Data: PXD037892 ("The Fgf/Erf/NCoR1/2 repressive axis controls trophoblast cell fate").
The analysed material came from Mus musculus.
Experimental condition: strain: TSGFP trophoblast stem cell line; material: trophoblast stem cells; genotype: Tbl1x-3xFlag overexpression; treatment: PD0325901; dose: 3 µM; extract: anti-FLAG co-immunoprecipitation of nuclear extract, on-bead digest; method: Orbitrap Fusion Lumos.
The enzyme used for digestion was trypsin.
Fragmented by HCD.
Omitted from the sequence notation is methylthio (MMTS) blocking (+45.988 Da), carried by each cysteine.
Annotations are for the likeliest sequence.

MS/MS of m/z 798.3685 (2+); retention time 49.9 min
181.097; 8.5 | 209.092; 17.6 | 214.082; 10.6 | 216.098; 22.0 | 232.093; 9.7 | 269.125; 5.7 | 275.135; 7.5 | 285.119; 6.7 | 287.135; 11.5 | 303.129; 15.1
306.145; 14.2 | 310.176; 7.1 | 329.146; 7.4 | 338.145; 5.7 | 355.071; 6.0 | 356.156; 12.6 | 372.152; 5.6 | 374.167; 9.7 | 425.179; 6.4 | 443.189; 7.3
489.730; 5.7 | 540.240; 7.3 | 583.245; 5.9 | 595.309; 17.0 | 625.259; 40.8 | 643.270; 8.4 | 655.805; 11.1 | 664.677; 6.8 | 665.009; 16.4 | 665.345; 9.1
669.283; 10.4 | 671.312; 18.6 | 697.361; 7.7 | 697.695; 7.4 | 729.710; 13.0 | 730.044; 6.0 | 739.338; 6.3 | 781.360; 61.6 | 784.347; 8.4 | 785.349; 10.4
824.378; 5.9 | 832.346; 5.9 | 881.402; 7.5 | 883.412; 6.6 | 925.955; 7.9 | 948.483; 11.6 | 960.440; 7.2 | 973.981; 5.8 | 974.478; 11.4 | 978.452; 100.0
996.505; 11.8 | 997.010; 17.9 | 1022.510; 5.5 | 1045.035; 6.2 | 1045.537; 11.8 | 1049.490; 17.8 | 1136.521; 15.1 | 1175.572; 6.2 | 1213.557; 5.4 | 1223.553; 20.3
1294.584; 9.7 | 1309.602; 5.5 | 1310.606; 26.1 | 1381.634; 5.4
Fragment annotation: {"784.347": "y6", "883.412": "y7 +V", "1309.602": "y11", "216.098": "b2 +SQ", "287.135": "b3 +A", "374.167": "y3-NH3", "269.125": "b3-H2O"}
Best candidate: SQAPNNTVTYESER
ID confidence: very likely, 90%
PTMs: none
Calculated mass: 1594.7223 Da
Error: +0.1 ppm
Explained intensity: 9%
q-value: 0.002
Protein match: E3 ubiquitin-protein ligase RLIM (Rlim, Q9WTV7)
Protein positions: 340-353
Species: Mus musculus